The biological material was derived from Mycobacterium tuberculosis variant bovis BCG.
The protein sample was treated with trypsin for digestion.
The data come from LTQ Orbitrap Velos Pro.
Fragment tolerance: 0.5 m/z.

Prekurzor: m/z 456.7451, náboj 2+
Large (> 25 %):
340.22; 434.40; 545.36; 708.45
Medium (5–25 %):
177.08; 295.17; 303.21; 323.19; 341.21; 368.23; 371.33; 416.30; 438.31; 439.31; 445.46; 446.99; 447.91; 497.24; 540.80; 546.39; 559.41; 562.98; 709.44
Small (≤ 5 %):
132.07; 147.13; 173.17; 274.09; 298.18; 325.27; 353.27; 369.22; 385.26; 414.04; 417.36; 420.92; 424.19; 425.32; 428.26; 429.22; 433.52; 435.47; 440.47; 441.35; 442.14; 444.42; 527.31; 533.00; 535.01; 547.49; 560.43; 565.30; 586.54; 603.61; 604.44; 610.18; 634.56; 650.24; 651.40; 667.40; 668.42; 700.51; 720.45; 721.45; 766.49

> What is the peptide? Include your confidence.
[+57.0215]-FYELGVK, probable

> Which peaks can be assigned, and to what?
147.13 → y1
303.21 → y3
416.30 → y4
545.36 → y5
708.45 → y6
368.23 → b2
497.24 → b3
667.40 → b5
766.49 → b6
527.31 → y5-H2O
177.08 → a1
340.22 → a2
447.91 → precursor-H2O++
369.22 → b2 13C
417.36 → y4 13C
546.39 → y5 13C
709.44 → y6 13C

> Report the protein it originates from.
Isocitrate lyase 2 (icl2, Q8VJU4), residues 295 to 301.

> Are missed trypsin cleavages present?
The peptide contains none.